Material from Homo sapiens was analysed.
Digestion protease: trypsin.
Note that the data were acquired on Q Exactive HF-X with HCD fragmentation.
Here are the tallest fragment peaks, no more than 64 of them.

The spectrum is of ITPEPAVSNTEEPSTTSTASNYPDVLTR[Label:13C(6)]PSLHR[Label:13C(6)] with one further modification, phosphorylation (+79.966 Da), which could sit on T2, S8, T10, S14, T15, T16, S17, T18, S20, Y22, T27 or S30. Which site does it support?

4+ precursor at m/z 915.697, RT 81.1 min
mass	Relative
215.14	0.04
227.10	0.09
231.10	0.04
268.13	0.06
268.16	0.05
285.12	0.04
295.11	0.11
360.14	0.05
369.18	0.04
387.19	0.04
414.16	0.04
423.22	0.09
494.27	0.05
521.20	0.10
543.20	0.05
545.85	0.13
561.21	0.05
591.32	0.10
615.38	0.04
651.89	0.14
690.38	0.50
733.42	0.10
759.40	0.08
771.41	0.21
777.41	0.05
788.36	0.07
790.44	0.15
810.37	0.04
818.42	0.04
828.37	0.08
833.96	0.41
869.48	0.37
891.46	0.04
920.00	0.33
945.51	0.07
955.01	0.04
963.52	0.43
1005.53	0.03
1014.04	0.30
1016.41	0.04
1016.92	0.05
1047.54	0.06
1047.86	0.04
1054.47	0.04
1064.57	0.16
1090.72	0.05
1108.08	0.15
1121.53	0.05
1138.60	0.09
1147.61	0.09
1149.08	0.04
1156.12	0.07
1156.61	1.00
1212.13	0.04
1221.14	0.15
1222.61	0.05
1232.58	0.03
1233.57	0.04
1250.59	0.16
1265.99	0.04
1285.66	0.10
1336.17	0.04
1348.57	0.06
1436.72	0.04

With the modification at T2, the peptide reads IT[Phospho]PEPAVSNTEEPSTTSTASNYPDVLTR[Label:13C(6)]PSLHR[Label:13C(6)]. T2 fits b2 at 295.11, b4 at 521.20 and b7 at 788.36; the alternative, S8, fails to. T2, not T10, is consistent with b2 at 295.11, b4 at 521.20 and b7 at 788.36. T2, not S14, is consistent with y21(3+) at 771.41, y21(2+) at 1156.61 and y22(2+) at 1221.14.

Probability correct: 99%
Peak labels:
- LT internal, 215.14
- PE internal, 227.10
- TE internal, 231.10
- PAV internal, 268.16
- b2, 295.11
- TEE internal, 360.14
- PSTT internal, 387.19
- b4-H3PO4, 423.22
- PEPAV internal, 494.27
- b4, 521.20
- y9(2+), 545.85
- b6-H3PO4, 591.32
- y11(2+), 651.89
- b7-H3PO4, 690.38
- y12(2+), 733.42
- y21(3+), 771.41
- b8-H3PO4, 777.41
- b7, 788.36
- y13(2+), 790.44
- y14(2+), 833.96
- y15(2+), 869.48
- b9-H3PO4, 891.46
- y16(2+), 920.00
- y17-NH3(2+), 955.01
- y17(2+), 963.52
- y18-NH3(2+), 1005.53
- y18(2+), 1014.04
- y19(2+), 1064.57
- y20(2+), 1108.08
- y21-H2O(2+), 1147.61
- y21(2+), 1156.61
- y22-H2O(2+), 1212.13
- y22(2+), 1221.14
- b12-H3PO4, 1250.59
- y23(2+), 1285.66
- y24(2+), 1336.17
- b12, 1348.57
- y26(2+), 1436.72